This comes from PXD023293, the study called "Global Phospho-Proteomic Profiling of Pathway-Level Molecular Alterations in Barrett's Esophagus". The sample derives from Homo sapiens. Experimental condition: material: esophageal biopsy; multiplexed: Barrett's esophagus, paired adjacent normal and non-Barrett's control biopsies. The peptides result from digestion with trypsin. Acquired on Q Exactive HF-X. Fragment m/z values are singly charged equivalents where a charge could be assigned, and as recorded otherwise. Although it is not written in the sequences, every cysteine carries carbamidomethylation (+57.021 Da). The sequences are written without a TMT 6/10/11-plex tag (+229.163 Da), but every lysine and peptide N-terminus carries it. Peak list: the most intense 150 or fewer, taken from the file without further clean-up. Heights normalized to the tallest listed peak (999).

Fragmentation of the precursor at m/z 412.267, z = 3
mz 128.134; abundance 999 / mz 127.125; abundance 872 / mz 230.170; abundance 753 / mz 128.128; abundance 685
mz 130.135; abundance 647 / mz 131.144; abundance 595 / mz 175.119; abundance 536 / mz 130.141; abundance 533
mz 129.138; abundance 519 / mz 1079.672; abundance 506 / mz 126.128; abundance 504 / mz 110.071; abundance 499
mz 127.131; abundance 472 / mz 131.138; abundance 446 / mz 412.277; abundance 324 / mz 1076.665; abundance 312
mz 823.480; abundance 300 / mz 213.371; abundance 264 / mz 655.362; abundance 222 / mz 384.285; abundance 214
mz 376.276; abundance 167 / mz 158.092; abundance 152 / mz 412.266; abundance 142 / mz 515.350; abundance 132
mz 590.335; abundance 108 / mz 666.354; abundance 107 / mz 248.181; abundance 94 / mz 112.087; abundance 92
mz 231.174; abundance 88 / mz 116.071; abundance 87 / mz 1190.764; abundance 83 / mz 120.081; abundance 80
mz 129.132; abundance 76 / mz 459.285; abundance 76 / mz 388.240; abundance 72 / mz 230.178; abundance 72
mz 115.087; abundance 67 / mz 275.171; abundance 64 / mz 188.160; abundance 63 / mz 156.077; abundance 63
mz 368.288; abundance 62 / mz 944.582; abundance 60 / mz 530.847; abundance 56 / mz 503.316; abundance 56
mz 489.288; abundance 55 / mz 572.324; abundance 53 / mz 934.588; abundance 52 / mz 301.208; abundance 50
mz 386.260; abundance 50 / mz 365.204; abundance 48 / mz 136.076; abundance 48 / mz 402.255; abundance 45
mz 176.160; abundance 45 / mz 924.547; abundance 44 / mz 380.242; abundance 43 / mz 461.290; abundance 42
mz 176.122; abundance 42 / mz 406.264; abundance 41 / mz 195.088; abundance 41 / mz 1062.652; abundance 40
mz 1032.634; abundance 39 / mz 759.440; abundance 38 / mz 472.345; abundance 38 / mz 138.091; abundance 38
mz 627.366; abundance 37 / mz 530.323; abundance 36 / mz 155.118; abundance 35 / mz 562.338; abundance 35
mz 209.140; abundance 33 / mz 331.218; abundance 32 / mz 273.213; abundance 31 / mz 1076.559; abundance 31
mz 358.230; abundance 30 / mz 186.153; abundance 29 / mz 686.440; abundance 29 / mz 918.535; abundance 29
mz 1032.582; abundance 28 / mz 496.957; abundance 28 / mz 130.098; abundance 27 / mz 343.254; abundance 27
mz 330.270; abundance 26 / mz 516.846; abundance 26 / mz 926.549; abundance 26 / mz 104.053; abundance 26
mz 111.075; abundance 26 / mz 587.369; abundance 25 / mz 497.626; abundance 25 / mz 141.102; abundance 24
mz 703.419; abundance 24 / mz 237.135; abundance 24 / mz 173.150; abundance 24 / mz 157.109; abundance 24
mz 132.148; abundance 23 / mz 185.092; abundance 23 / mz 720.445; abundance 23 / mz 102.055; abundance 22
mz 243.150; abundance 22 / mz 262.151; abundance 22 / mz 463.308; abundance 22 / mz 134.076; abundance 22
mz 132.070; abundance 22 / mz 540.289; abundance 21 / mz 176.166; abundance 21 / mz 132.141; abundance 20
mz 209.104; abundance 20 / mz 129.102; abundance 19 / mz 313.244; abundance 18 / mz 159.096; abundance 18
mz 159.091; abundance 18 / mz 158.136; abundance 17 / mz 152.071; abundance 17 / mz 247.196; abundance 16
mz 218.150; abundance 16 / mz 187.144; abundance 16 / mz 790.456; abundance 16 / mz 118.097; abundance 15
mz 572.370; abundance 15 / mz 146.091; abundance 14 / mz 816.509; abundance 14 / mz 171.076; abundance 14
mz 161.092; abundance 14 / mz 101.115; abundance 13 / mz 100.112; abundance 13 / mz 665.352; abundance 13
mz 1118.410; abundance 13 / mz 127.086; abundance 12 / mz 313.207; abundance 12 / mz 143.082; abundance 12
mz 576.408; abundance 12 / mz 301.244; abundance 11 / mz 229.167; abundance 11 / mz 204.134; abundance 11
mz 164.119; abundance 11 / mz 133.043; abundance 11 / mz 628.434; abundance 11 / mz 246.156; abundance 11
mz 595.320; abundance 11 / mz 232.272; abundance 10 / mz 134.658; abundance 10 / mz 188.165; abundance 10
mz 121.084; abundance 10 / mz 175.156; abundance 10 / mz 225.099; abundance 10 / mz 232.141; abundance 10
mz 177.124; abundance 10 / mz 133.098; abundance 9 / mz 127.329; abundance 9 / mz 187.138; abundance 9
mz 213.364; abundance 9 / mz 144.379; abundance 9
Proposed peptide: ATSTIKR
Conf.: very likely
Molecular formula: C48[13C]8H101N13[15N]2O15
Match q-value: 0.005
Source protein: Transcription termination factor 1 (TTF1, Q15361)
Protein positions: 509-515
Taxon: Homo sapiens
Explained peaks:
112.087  immonium R-NH3
126.128  reporter
127.125  reporter
127.131  reporter
128.128  reporter
128.134  reporter
129.132  reporter
129.138  reporter
130.135  reporter
130.141  reporter
131.138  reporter
131.144  reporter
132.141  reporter M+1
132.148  reporter M+1
157.109  y1-H2O
158.092  y1-NH3
159.096  y1-NH3 M+1
175.119  y1
176.122  y1 M+1
177.124  y1 M+2
230.170  whole tag
231.174  whole tag M+1
273.213  a1
301.208  b1
402.255  b2
406.264  precursor-H2O^3
412.266  precursor^3
459.285  y6-NH3^2
461.290  a3
489.288  b3
515.350  y2-NH3
530.847  b6^2
562.338  a4
572.324  b4-H2O
590.335  b4
628.434  y3-NH3
703.419  b5
816.509  y5-NH3
934.588  y6